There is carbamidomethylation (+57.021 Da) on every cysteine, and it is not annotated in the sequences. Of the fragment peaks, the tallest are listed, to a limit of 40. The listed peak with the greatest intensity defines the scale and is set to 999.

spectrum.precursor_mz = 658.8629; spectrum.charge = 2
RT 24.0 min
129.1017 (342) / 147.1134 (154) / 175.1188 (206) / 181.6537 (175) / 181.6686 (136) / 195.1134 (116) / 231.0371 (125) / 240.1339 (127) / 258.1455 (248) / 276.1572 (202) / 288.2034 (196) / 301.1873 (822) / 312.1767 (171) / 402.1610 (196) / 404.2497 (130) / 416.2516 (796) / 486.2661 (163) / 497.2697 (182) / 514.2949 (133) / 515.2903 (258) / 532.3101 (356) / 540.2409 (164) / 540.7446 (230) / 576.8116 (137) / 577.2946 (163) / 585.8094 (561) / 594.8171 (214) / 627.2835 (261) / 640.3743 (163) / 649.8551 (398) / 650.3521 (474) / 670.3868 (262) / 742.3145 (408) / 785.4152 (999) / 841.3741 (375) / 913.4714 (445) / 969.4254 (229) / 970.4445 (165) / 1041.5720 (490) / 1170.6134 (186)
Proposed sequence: LRSELADQKEK
Chance of being right: 0.98
Modifications: none
Molecular formula: C55H97N17O20
Calculated mass: 1315.7096 Da
Share of listed intensity explained: 53%
Backbone bonds with an ion: 6 of 10
From protein: Chaperone protein ClpB (clpB, P9WPD1)
Protein positions: 445-455
Stretches of unproven order: L1-E4, L5-A6
Annotated peaks: 129.10 -> y1-H2O, 147.11 -> y1, 258.15 -> y2-H2O, 276.16 -> y2, 404.25 -> y3, 486.27 -> b4, 514.29 -> y4-H2O, 515.29 -> y4-NH3, 532.31 -> y4, 576.81 -> b10-H2O^2, 577.29 -> b10-NH3^2, 585.81 -> b10^2, 649.86 -> precursor-H2O^2, 650.35 -> precursor-NH3^2, 670.39 -> b6, 785.42 -> b7, 913.47 -> b8, 1041.57 -> b9, 1170.61 -> b10

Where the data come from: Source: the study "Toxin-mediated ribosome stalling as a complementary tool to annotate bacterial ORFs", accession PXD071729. The biological source of the sample is Mycobacterium tuberculosis H37Rv. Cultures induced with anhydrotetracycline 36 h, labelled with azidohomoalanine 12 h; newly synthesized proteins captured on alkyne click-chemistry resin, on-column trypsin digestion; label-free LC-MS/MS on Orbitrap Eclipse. Protease: trypsin. MS used: Orbitrap Eclipse.